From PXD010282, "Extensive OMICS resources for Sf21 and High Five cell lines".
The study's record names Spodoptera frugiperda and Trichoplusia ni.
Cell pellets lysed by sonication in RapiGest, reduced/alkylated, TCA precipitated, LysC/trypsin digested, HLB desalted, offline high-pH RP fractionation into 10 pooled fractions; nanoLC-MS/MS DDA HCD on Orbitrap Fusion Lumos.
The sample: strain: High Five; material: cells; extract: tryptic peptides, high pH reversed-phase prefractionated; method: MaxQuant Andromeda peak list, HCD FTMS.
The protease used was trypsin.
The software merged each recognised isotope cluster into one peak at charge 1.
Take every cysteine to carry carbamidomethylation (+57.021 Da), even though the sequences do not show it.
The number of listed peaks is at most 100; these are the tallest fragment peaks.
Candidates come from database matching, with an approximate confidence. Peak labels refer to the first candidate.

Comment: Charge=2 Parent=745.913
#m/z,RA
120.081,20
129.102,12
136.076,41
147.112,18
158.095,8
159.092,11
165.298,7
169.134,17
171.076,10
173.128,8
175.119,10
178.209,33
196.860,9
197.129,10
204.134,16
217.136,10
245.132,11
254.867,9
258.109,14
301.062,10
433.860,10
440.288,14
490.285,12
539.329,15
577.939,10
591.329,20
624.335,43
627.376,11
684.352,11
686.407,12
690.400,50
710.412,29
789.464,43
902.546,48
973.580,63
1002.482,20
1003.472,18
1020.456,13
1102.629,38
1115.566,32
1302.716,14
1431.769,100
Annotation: 175.119 [y1+]; 490.285 [y4+]; 591.329 [y5+]; 690.400 [y6+]; 789.464 [y7+]; 902.546 [y8+]; 973.580 [y9+]; 1102.629 [y10+]; 1302.716 [y12+]; 158.095 [y1-NH3+]; 171.076 [b2-H2O+]; 258.109 [b3-H2O+]; 684.352 [b7-H2O+]; 120.081 [F immonium]
Peptide: TSSLEALVVTAPFR [99%]
Chemical formula: C67H111N17O21 | Bond coverage: 9 of 13 | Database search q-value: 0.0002 | Organism: Trichoplusia ni